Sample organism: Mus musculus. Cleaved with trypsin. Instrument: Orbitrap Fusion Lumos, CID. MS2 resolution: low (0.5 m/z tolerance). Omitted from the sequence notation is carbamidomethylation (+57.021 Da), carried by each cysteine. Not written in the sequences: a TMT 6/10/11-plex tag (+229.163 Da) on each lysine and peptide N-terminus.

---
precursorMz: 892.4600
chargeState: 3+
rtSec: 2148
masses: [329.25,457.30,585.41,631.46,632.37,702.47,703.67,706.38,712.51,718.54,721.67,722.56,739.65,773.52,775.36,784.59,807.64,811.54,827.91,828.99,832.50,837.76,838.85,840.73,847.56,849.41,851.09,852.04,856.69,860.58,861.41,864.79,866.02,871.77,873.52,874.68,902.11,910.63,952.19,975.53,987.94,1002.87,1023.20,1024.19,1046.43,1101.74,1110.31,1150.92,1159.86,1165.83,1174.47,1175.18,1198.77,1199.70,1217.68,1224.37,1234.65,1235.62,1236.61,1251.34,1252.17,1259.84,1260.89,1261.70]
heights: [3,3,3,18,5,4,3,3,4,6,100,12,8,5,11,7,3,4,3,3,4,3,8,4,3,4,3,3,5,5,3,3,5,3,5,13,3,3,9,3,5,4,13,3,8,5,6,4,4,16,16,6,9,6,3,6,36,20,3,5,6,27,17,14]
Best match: VQQSSESSGN(+0.98)SRPQAEAAPGTK
Conf.: confident
Monoisotopic mass: 2674.3564 Da | Error: +0.7 ppm | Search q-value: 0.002 | Protein: Zinc finger CCCH domain-containing protein 11A (Zc3h11a, Q6NZF1) | Species: Mus musculus | Residues whose order the peaks leave open: S4-S7, G9-N10, S11-R12, P13-E16, P19-K22
Annotation:
y4	631.46
y5	702.47
y6	773.52
y10	1198.77
y12++	721.67
y14++	807.64
y15++	851.09
y19++	1046.43
y20++	1110.31
y21++	1174.47
b1	329.25
b2	457.30
b3	585.41
b7	975.53
b10	1234.65
b12++	739.65
b16++	952.19
b18++	1023.20
b10-NH3	1217.68
y4 isotope	632.37
y10 isotope	1199.70
b10 isotope	1235.62